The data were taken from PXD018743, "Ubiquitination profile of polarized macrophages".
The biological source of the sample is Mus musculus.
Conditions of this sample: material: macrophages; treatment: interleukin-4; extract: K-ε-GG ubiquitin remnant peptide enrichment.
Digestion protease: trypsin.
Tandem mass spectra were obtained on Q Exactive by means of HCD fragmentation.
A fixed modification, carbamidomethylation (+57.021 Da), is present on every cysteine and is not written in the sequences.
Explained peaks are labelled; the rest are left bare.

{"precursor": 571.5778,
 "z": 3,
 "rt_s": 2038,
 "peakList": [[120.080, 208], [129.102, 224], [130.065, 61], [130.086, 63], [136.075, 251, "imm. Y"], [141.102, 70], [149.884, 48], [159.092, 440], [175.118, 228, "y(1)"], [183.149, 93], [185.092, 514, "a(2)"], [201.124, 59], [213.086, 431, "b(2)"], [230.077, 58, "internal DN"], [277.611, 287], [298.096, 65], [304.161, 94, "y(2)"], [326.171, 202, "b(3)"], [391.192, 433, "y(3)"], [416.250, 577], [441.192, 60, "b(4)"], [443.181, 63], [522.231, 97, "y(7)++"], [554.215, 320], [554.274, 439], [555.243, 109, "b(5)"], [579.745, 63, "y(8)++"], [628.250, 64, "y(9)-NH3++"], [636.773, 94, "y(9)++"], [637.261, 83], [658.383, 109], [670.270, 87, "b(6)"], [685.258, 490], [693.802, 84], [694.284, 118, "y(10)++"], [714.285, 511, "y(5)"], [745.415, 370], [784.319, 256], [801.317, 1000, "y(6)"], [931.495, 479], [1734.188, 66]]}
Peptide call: DPLDNDK(gg)SCYSER, 99%
Modified residues: a diglycine remnant of ubiquitin on K7 | Chemical formula: C68H105N21O29S | Mass error: +0.5 ppm | Share of listed intensity explained: 47%